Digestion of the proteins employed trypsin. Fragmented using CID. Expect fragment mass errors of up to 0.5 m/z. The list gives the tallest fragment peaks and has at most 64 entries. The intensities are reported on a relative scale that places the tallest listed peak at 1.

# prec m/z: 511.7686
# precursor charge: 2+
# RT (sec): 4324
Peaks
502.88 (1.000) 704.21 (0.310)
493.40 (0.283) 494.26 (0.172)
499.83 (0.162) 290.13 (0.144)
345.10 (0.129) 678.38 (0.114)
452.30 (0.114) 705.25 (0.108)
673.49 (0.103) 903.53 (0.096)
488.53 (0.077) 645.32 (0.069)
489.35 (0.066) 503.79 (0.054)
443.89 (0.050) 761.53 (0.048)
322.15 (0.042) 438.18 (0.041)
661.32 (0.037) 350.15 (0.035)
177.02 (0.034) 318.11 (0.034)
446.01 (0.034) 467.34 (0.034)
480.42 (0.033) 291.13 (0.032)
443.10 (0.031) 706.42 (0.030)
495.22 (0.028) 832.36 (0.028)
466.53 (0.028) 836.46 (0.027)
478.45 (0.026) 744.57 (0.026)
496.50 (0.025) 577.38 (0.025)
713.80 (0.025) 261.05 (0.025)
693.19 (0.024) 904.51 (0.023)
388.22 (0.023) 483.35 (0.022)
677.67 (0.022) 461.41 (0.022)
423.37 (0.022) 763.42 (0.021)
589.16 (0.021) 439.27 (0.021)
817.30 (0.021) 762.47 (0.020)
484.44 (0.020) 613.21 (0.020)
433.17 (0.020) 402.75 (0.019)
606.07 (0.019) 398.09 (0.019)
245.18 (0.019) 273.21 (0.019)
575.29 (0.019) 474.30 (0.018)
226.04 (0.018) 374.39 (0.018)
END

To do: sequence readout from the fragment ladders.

Taking the precursor at m/z 511.7686 with its charge of 2+, we get a neutral mass of 1021.523 Da.

The y series goes from the C-terminus, and its starting value is water plus a proton (19.018):
y? 345.10: +326.08 = perhaps Y + Y
y? 673.49: +328.39 = residues left unassigned
y? 836.46: +162.97 = Y
The gap from the last y ion to the whole peptide (MH+) is 186.07, which corresponds to W

The b ladder begins at 1.007 (a proton) and is read from the N-terminus:
b2 350.15: +349.14 = a gap (could be W + Y, in either order)
b3 478.45: +128.30 = K/Q
b4 577.38: +98.93 = V
b5 678.38: +101.00 = T
b7 832.36: +153.98 = a gap (could be G + P, in either order)
b8 903.53: +71.17 = A
Delta mass, final b ion to full peptide (MH+ minus water): 100.99 = T

Together the steps give WY(K/Q)VT(153.98 Da)AT, with each open stretch written as its mass.

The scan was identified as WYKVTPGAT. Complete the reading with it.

PG weighs 154.074, for the gap of 153.98.
Its calculated mass is 1021.523 Da, and the precursor gives 1021.523.

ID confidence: firm, 99%
Fragment annotation: {"y4": 345.10, "y7": 673.49, "y8": 836.46, "b2": 350.15, "b3": 478.45, "b4": 577.38, "b5": 678.38, "b7": 832.36, "b8": 903.53, "b8 2+": 452.30, "b5-NH3": 661.32, "a2": 322.15, "p-H2O 2+": 502.88, "b8 M+1": 904.51}